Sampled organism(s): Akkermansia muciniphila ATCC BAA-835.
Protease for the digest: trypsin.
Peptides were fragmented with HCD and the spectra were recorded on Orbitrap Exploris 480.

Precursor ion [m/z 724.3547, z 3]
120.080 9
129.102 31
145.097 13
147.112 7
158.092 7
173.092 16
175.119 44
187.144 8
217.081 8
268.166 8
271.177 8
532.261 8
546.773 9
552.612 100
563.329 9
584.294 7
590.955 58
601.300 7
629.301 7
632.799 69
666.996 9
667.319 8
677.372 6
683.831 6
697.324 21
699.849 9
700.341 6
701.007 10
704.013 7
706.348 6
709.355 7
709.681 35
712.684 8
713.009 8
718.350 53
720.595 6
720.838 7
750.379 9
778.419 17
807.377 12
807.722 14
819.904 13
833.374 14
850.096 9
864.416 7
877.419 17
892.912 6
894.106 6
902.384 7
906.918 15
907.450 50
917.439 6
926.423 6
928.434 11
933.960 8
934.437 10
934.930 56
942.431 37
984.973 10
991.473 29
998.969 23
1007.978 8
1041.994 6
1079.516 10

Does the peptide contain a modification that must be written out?
No, none.

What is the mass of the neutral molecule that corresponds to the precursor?
Mass (neutral) 2170.042 Da, computed as (m/z − 1.00728) × 3.

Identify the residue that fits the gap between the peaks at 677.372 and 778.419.
Delta = 101.047; match: threonine (T) (residue mass 101.048).

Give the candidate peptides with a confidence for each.
ATIDDTRYRGDETNGFALR
ID confidence: firm, 99%
Other contenders: none close

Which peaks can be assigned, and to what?
632.799 (b11 2+) | 934.930 (y16-NH3 2+) | 718.350 (precursor-H2O 3+) | 175.119 (y1) | 942.431 (b17 2+) | 991.473 (y17-NH3 2+) | 998.969 (b18 2+) | 697.324 (b12 2+) | 778.419 (y7) | 877.419 (y15-NH3 2+) | 173.092 (b2) | 906.918 (b16 2+) | 833.374 (b15 2+) | 819.904 (y14-NH3 2+) | 145.097 (a2) | 934.437 (y16-H2O 2+) | 1079.516 (y10) | 546.773 (b9 2+) | 120.080 (F immonium) | 563.329 (y5) | 699.849 (y12 2+) | 666.996 (y17 3+) | 268.166 (b3-H2O) | 271.177 (y2-NH3) | 217.081 (int DT) | 158.092 (y1-NH3) | 629.301 (y16 3+) | 677.372 (y6) | 1041.994 (y18-NH3 2+)